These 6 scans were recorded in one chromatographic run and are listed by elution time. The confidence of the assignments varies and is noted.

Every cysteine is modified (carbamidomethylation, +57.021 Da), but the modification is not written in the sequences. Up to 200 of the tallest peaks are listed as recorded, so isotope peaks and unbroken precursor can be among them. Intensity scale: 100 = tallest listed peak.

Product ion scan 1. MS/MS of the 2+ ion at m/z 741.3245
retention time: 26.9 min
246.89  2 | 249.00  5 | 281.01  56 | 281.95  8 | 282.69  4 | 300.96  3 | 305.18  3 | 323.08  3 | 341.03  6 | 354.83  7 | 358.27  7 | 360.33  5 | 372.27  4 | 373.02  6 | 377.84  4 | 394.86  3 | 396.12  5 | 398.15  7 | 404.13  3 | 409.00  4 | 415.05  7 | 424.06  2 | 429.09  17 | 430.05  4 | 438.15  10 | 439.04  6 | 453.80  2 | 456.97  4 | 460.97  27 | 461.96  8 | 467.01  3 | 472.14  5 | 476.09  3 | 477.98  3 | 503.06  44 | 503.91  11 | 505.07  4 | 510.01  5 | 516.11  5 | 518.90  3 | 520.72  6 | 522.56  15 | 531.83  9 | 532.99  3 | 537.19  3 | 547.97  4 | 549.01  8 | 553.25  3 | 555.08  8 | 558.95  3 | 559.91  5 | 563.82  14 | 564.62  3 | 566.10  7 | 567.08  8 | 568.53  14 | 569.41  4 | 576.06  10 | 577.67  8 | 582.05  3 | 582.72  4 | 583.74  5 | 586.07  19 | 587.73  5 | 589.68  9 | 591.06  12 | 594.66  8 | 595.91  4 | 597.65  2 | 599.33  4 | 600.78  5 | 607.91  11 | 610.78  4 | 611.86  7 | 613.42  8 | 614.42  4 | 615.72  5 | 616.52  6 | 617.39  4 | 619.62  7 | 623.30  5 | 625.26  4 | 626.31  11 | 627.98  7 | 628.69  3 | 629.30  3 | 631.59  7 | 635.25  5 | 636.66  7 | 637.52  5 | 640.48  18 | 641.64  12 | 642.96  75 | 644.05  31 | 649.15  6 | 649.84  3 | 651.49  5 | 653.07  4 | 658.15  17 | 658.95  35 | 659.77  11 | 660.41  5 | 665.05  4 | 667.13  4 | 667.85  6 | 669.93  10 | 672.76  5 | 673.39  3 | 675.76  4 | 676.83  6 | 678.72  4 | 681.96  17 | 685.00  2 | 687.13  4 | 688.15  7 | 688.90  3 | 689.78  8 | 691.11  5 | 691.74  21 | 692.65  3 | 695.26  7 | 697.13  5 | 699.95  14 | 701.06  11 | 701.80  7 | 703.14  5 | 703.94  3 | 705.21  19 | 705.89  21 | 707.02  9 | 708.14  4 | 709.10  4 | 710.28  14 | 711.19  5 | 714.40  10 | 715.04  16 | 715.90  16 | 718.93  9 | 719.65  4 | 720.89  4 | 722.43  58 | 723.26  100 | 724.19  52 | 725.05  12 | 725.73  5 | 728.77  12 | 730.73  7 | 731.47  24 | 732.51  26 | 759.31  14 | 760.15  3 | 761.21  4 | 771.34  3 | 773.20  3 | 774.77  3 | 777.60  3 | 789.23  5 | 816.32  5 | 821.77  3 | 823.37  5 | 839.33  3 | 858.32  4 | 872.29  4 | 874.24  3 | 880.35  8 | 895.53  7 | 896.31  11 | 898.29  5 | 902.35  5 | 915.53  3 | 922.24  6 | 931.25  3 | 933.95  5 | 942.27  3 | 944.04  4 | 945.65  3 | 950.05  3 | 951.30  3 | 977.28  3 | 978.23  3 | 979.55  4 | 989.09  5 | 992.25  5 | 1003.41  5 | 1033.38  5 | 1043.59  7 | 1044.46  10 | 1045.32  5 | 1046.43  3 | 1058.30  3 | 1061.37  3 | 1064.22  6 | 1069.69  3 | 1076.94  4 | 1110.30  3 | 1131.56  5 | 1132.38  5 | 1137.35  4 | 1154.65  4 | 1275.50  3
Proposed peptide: YHAQGTTPM(+15.99)QTTE via the M+1 peak
Reliability: 98%
Chemical formula: C61H93N17O24S; Backbone bonds with an ion: 6 of 12; Order taken from the database: Y1-T6, T12-E13
Ions assigned:
249.00	y2
625.26	y5
658.15	b6
705.21	y6-NH3
722.43	y6
759.31	b7
760.15	b7 M+1
823.37	y7
1003.41	b9
1131.56	b10

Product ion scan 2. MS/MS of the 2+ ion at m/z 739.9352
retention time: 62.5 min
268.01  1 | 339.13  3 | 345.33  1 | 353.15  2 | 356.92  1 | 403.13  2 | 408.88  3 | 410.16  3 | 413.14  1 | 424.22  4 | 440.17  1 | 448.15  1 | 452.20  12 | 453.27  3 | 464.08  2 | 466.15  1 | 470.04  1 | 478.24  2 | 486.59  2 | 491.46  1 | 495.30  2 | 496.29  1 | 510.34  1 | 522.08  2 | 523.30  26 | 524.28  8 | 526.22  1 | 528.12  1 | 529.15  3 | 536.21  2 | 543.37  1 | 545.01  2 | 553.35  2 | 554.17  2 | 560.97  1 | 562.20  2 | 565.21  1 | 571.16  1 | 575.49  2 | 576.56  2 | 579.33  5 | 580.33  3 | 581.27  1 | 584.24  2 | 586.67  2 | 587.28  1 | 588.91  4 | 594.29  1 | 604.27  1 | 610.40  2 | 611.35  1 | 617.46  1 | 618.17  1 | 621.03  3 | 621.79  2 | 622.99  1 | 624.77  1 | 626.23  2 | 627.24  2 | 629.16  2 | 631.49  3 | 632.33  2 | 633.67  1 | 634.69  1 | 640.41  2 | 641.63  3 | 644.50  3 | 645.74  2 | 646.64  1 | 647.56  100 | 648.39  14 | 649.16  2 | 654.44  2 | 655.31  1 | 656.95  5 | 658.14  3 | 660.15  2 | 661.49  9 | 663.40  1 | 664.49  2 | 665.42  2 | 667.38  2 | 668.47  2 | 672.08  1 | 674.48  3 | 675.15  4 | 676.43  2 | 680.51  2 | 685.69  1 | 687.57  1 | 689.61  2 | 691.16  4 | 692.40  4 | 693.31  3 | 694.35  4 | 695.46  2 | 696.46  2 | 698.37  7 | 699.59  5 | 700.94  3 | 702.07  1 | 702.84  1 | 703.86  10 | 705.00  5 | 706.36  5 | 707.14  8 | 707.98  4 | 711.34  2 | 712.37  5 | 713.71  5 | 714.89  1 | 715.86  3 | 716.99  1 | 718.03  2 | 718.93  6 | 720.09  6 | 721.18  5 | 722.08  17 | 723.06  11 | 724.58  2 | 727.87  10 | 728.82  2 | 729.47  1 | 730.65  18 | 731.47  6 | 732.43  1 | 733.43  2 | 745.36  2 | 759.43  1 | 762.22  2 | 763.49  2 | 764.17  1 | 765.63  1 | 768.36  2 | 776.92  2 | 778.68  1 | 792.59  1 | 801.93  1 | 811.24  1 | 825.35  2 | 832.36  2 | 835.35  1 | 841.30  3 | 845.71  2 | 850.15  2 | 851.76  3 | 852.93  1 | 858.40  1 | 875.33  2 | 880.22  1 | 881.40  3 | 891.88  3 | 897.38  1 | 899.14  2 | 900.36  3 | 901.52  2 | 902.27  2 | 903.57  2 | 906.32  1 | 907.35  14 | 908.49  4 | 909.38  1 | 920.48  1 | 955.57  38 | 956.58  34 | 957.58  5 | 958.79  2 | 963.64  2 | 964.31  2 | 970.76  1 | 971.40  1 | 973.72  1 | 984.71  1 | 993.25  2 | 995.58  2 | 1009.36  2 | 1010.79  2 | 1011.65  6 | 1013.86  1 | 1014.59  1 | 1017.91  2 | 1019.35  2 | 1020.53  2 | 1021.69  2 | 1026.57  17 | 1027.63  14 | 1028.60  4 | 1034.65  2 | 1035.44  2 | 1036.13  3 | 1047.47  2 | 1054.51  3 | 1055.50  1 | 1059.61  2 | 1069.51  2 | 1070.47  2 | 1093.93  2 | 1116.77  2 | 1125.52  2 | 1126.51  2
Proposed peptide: not identified

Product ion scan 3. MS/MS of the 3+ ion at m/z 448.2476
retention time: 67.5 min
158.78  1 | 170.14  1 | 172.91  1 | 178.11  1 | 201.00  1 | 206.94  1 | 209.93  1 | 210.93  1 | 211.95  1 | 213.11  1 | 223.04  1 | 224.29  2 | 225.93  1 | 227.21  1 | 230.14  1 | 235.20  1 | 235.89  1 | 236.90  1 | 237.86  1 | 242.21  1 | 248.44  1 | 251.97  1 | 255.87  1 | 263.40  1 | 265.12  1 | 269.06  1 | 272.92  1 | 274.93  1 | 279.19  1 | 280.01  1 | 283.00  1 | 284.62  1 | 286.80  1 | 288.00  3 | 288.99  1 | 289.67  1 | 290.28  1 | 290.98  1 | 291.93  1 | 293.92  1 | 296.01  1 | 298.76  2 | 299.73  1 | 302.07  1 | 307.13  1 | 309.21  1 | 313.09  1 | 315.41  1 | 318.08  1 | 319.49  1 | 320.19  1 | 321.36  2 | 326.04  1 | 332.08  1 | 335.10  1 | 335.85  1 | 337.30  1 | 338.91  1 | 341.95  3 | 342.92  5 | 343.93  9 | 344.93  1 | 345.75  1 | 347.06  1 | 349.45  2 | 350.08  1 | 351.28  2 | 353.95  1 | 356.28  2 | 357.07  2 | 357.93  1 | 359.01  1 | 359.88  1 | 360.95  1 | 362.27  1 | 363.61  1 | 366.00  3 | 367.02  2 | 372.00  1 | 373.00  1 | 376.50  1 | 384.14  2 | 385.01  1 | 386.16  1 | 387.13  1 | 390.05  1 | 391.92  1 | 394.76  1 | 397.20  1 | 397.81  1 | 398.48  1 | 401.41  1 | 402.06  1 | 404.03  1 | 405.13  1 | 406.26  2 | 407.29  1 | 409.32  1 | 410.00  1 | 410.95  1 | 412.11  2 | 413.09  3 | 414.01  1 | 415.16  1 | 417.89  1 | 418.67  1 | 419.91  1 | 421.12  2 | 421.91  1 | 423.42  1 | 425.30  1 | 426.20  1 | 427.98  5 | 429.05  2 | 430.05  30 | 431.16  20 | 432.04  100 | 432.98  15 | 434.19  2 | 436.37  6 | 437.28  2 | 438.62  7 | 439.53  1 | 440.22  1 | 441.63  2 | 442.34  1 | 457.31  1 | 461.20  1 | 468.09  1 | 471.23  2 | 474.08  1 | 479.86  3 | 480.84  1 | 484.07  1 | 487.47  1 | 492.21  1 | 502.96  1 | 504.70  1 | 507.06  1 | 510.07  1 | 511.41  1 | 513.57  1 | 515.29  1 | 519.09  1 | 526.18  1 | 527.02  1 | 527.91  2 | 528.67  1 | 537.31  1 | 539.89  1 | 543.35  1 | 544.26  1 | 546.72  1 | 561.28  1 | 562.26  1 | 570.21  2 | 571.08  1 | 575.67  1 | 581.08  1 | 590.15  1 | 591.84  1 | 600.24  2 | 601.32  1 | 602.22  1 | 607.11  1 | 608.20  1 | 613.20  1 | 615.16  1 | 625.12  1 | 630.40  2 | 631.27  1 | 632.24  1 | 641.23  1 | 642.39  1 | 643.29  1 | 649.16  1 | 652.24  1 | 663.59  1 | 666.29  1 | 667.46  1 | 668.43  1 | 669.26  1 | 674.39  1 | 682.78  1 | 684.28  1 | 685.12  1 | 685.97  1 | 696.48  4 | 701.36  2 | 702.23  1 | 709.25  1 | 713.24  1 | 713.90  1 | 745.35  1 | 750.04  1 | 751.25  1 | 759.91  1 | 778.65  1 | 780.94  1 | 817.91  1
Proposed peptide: AALQWAADNLLR via the M+1 peak
Reliability: 90%
Chemical formula: C60H96N18O17; Backbone bonds with an ion: 5 of 11; Order taken from the database: L3-Q4, A7-L10, L11-R12
Ions assigned:
351.28	y6++
384.14	b4
385.01	b4 M+1
479.86	y8++
527.91	b10++
570.21	b5
571.08	b5 M+1
600.24	y10++

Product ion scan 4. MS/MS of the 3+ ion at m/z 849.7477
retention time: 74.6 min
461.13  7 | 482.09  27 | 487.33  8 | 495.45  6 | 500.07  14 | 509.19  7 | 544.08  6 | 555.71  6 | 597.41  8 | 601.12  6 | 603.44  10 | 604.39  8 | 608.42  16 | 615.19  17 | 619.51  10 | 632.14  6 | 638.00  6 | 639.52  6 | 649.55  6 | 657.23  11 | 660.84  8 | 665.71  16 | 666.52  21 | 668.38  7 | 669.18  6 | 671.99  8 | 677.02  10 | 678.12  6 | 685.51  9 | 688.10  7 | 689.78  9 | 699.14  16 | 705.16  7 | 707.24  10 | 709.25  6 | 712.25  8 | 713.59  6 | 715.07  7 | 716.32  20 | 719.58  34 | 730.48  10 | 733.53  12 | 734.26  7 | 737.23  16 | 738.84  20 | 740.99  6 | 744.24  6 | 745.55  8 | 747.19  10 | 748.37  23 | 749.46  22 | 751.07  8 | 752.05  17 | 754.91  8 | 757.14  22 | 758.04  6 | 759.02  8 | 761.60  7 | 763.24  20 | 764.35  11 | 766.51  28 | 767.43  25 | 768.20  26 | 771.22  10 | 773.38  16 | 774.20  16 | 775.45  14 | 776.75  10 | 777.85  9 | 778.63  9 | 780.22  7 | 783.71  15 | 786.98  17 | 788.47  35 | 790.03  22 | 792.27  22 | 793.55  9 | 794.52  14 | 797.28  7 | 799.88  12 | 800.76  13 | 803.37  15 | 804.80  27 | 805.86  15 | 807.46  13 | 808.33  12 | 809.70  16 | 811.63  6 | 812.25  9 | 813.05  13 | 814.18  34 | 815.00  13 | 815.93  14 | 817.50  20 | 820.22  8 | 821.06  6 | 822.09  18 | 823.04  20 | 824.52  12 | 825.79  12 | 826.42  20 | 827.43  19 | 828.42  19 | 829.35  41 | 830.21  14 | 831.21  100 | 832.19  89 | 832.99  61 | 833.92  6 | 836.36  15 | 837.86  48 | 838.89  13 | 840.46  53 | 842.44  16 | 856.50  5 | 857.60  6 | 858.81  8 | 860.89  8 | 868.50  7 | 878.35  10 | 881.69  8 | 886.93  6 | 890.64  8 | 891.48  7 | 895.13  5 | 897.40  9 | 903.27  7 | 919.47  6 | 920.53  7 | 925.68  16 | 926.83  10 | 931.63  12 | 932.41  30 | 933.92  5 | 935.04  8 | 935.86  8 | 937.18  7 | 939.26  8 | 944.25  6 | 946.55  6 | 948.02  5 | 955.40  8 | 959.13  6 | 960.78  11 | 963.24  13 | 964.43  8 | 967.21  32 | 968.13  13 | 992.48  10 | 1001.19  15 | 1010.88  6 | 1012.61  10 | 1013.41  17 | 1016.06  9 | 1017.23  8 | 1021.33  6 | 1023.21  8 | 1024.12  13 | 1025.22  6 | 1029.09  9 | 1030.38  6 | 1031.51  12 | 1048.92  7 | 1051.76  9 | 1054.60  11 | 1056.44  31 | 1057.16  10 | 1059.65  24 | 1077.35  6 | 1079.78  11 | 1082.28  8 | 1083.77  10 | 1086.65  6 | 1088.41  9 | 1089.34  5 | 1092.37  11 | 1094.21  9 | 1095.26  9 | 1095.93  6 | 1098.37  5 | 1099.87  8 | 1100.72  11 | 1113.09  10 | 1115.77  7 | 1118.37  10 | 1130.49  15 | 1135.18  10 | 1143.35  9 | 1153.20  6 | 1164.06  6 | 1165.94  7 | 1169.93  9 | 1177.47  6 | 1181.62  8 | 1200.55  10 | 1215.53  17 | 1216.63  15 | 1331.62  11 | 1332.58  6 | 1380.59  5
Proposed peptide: APM(+15.99)IANPDFKDDPYIYAFNSLK via the M+1 peak
Reliability: 99%
Chemical formula: C118H172N26O35S; Backbone bonds with an ion: 8 of 21; Order taken from the database: A1-I4, P7-D8, F9-D12, P13-I15, Y16-A17, F18-L21
Ions assigned:
608.42	y5
826.42	b8
842.44	y7
860.89	y14++
955.40	y8 or b9-H2O
967.21	y16++
1024.12	y17++
1059.65	y18++
1200.55	b21++
1215.53	y10
1331.62	b12
1332.58	b12 M+1

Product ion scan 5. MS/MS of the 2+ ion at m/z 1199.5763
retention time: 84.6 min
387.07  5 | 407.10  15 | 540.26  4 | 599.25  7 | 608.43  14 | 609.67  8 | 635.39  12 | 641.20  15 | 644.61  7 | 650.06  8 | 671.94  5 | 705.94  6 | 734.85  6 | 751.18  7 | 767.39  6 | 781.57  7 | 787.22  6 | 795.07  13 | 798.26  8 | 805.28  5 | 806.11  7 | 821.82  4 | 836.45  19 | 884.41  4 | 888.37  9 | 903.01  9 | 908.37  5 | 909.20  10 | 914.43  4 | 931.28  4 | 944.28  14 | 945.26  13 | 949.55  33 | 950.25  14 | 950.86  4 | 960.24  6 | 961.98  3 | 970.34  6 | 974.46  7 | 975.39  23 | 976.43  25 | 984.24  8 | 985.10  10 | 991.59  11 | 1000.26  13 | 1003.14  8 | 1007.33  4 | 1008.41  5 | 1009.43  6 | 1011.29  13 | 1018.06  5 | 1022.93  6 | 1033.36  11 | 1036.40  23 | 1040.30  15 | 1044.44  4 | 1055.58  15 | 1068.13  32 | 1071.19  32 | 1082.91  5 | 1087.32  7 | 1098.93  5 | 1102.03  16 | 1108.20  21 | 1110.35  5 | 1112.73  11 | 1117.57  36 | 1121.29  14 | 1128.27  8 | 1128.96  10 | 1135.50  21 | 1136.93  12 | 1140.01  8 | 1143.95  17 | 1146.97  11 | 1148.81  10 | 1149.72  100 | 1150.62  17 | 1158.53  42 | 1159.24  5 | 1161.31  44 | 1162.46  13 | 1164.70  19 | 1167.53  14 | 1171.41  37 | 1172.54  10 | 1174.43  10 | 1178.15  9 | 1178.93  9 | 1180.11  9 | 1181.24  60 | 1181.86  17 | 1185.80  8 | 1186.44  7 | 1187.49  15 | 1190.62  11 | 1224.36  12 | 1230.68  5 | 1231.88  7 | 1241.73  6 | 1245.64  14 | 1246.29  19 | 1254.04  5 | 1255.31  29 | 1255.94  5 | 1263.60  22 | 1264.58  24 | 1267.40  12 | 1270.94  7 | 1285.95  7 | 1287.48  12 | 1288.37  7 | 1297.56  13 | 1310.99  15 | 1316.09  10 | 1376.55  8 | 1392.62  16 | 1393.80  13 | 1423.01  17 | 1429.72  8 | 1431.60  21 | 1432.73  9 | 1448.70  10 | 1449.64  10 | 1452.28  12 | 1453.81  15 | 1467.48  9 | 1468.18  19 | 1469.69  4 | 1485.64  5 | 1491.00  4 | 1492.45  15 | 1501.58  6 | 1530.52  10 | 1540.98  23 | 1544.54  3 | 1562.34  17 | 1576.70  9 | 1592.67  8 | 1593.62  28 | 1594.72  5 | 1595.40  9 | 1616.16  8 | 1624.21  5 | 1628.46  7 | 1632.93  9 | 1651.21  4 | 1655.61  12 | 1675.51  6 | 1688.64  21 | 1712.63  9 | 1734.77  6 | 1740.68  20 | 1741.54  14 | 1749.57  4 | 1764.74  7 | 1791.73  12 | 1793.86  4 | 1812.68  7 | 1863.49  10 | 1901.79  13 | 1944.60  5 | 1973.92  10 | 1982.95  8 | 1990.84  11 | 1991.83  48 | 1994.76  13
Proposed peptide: GCAQQLFTVEQ(+0.98)WLATDAAPYK
Reliability: 99%
Chemical formula: C108H160N26O34S; Backbone bonds with an ion: 11 of 20; Order taken from the database: C2-A3, Q5-L6, T8-E10, A14-T15, D16-A18, P19-K21
Ions assigned:
407.10	y3
641.20	b6-NH3
787.22	b7-H2O
805.28	b7
836.45	y8
888.37	b8-H2O
949.55	y9
991.59	y17++
1055.58	y18++
1117.57	b10-NH3 or y10-H2O
1135.50	y10
1171.41	y20++
1190.62	precursor-H2O++
1263.60	b11
1264.58	y11
1376.55	y12-NH3
1431.60	b12-H2O
1432.73	b12-H2O M+1
1449.64	b12
1544.54	b13-H2O
1576.70	y14-NH3
1593.62	y14
1594.72	y14 M+1
1734.77	b15
1740.68	y15
1741.54	y15 M+1
1973.92	b18-H2O
1991.83	b18

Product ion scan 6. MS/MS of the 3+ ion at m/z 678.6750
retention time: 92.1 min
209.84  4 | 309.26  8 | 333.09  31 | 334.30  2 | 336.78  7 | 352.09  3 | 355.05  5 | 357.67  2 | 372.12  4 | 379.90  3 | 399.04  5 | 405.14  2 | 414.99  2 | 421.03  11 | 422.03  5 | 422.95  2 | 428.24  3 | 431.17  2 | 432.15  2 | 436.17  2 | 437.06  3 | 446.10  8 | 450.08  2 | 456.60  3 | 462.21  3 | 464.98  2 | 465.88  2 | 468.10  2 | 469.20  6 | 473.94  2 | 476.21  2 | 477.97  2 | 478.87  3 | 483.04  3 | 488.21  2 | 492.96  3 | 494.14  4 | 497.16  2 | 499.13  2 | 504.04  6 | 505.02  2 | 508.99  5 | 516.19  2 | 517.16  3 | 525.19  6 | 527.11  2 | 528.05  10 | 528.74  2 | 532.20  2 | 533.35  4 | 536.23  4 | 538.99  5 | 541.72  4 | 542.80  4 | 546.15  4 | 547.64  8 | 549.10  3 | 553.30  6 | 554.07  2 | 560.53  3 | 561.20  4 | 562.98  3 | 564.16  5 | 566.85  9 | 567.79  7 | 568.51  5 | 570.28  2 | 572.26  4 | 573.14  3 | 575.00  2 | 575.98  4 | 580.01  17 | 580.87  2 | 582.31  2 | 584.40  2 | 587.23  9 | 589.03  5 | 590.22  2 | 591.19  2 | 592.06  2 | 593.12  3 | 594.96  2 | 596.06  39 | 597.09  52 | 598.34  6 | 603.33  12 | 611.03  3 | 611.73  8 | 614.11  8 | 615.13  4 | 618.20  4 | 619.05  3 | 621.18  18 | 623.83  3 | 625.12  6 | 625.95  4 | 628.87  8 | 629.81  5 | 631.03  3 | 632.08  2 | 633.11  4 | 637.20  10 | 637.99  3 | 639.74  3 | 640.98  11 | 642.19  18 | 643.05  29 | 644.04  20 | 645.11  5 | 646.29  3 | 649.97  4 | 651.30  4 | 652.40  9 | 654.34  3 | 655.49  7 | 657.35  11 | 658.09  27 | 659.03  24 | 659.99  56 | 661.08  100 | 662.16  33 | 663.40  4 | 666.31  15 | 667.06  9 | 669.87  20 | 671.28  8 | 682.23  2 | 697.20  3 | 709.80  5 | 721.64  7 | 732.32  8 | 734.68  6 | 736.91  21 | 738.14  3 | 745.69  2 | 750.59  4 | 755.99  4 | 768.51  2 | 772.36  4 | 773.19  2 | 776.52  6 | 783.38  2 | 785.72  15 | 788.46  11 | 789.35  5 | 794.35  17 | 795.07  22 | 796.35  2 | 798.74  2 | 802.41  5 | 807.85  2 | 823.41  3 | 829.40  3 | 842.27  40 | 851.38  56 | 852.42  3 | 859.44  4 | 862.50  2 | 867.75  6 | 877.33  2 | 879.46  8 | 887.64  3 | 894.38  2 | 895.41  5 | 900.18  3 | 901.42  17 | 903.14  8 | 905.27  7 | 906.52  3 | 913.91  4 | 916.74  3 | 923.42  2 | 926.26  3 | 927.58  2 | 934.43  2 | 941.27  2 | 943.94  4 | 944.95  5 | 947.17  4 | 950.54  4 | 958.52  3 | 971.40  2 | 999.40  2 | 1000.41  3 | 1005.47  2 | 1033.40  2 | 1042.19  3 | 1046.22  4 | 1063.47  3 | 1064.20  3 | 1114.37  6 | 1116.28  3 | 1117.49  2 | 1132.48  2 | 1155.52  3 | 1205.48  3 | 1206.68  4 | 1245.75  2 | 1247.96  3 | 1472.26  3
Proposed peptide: EVAGDM(+15.99)ITEAVLDQVLGEK via the M+1 peak
Reliability: 70%
Other candidates: something unlisted (30%)
Ions assigned:
333.09	y3
446.10	y4
566.85	b11++
732.32	b7
788.46	y7
789.35	y7 M+1
794.35	b15++
842.27	b16-H2O++
851.38	b16++
901.42	y8
1033.40	b10
1132.48	b11

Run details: The protease here was trypsin. Which fragmentation method? CID. Fragments were measured at unit resolution, so match them within 0.5 m/z.